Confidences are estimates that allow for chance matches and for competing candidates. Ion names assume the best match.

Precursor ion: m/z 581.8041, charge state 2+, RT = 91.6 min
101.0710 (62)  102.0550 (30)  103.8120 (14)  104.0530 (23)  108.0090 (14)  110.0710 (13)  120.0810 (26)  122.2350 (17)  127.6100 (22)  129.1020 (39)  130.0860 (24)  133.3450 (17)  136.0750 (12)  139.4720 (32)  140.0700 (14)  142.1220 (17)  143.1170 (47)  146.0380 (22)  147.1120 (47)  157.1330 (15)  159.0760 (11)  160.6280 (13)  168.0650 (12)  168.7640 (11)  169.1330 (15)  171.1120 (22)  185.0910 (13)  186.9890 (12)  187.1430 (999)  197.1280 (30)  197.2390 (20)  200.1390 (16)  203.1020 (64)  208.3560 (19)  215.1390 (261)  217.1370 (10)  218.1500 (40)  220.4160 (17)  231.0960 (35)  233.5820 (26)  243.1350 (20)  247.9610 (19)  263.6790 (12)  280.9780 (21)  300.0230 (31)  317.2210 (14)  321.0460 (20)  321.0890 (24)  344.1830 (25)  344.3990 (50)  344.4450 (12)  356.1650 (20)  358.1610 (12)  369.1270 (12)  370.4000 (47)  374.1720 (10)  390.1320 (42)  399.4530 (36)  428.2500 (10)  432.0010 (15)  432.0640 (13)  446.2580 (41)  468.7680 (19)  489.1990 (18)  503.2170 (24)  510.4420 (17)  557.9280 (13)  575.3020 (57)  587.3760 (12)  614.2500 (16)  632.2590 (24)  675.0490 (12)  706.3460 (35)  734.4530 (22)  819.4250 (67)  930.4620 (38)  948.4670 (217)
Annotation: 147.1120 y_1 | 218.1500 y_2 | 317.2210 y_3 | 446.2580 y_4 | 575.3020 y_5 | 706.3460 y_6 | 819.4250 y_7 | 948.4670 y_8 | 215.1390 b_2 | 344.1830 b_3 | 129.1020 y_1-H2O | 130.0860 y_1-NH3 | 200.1390 y_2-H2O | 428.2500 y_4-H2O | 930.4620 y_8-H2O | 197.1280 b_2-H2O | 187.1430 a_2 | 143.1170 int. VA-CO | 171.1120 int. VA | 243.1350 int. LE | 356.1650 int. ELM-H2O | 358.1610 int. EEV | 374.1720 int. ELM | 390.1320 int. MEE | 489.1990 int. MEEV | 503.2170 int. ELME | 102.0550 Imm-E | 104.0530 Imm-M
Best candidate: TLELMEEVAK, 0.99
Mods: none; Mass error: -1.3 ppm; Intensity explained: 69%; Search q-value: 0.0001; Source protein: Isoleucine--tRNA ligase (ileS, Q8XA49); Location: 489-498; Residues the ladder does not order: T1-L2

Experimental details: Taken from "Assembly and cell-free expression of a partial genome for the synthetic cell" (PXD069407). Experimental condition: material: cell-free expression reaction (PURE system); time: 16 h at 37 °C; extract: tryptic digest. Proteolysis was carried out with trypsin. The experiment used Q Exactive as its mass spectrometer.